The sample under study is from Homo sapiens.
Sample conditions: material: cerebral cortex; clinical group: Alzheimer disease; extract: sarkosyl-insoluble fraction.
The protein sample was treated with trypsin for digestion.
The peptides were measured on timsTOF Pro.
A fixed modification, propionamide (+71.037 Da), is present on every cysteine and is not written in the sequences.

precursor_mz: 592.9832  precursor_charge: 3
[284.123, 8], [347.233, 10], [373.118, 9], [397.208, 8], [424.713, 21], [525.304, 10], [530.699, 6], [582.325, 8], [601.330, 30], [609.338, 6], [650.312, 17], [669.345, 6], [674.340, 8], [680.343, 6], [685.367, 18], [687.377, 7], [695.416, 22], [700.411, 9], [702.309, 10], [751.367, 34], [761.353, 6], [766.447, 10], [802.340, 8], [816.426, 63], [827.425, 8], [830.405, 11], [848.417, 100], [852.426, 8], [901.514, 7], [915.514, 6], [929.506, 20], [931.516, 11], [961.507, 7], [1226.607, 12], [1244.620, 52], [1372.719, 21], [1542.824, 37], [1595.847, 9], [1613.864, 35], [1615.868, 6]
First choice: YAGLKPGELPTCESLK - secure
Monoisotopic mass: 1775.9128 Da
Error: +8.4 ppm
Protein match: Phosphoglycerate mutase 2 (PGAM2, P15259)
Residues: 142-157
Protein's organism: Homo sapiens
Precursor neutral mass: 1775.928 Da
Peak identities: y3 at 347.233 | y5 at 650.312 | y6 at 751.367 | y7 at 848.417 | y7 2+ at 424.713 | y8 at 961.507 | y11 at 1244.620 | y12 at 1372.719 | y14 at 1542.824 | y15 at 1613.864 | b7 at 687.377 | b8 at 816.426 | b9 at 929.506 | y7-H2O at 830.405 | y11-H2O at 1226.607 | y15-H2O at 1595.847 | a9 at 901.514 | internal-PGE at 284.123 | internal-PGEL at 397.208 | internal-PTCESL at 702.309